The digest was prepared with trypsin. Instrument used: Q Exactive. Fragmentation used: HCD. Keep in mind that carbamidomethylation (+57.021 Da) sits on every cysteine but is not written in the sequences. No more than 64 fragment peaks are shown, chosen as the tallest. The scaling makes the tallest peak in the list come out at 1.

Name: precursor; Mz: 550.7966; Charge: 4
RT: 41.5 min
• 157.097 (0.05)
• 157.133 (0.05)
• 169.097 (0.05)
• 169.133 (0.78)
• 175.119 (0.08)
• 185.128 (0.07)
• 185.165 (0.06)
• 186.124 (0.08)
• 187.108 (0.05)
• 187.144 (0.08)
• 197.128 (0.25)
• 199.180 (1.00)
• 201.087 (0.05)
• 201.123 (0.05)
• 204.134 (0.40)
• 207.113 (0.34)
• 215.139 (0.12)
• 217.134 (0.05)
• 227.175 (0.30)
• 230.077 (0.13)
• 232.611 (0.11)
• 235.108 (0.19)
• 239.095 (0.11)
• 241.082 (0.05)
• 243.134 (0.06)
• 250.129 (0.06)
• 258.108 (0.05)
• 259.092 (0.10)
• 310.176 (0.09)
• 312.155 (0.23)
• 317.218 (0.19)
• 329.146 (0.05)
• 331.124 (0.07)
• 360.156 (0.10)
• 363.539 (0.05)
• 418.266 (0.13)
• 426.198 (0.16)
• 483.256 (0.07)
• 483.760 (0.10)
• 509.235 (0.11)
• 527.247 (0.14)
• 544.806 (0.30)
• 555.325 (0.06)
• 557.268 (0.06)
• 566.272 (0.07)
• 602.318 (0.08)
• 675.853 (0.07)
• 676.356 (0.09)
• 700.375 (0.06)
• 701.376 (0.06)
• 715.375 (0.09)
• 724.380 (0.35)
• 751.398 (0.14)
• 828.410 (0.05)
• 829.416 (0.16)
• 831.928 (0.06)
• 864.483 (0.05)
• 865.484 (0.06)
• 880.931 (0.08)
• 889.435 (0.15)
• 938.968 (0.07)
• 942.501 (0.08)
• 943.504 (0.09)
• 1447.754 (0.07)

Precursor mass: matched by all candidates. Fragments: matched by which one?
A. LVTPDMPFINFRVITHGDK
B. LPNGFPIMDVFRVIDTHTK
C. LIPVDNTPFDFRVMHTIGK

Chosen: C (LIPVDNTPFDFRVMHTIGK).

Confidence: almost certain
What each peak is:
204.13  y2
317.22  y3
418.27  y4
555.33  y5
544.81  y9++
363.54  y9+++
602.32  y10++
675.85  y11++
1447.75  y12
724.38  y12++
483.26  y12+++
831.93  y14++
889.44  y15++
938.97  y16++
227.18  b2
186.12  y2-H2O
187.11  y2-NH3
201.12  y4-NH3++
715.38  y12-H2O++
880.93  y15-NH3++
199.18  a2
169.13  PV-CO internal
187.14  TI-CO internal
197.13  PV internal
215.14  TI internal
230.08  DN internal
312.16  PVD internal
329.15  VDN internal
331.12  DNT internal
360.16  PFD internal
426.20  PVDN internal
527.25  PVDNT internal
566.27  FDFR internal
676.36  y11++ isotope